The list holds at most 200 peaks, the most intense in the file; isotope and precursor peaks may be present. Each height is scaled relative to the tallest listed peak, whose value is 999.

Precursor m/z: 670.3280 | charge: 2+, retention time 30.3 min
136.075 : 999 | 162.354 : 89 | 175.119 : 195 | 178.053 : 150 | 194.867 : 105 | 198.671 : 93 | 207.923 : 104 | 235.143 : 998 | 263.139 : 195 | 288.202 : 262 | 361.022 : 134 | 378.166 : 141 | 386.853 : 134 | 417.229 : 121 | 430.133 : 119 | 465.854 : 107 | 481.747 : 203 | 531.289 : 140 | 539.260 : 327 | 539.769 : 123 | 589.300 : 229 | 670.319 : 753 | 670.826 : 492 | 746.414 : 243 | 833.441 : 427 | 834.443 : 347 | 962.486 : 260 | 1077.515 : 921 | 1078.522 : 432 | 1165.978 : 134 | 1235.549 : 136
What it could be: {"YVDESSKNELR": 0.99}
Modified residues: none
Calculated mass: 1338.6416 Da
Mass error: -0.1 ppm
Cleavages seen: 7 of 10
Precursor neutral mass: 1338.641 Da
Residues whose order the peaks leave open: Y1-V2, S6-K7, N8-E9
Assigned peaks: imm. Y at 136.075, y1+ at 175.119, a2+ at 235.143, b2+ at 263.139, y2+ at 288.202, b3+ at 378.166, y7++ at 417.229, y8++ at 481.747, y4+ at 531.289, y9++ at 539.260, y6+ at 746.414, y7+ at 833.441, y7+ isotope at 834.443, y8+ at 962.486, y9+ at 1077.515, y9+ isotope at 1078.522

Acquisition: Sample conditions: organism: bacterioplankton community (unclassified bacteria); material: seawater, 0.2-3 µm filter fraction (free-living bacteria); setting: coastal North Sea, 1 m depth, spring phytoplankton bloom; time: sampling day 7; time of day: 9 pm (late); fraction: gel slice 19. Digested with trypsin. The spectra come from Q Exactive, and fragmentation was by HCD.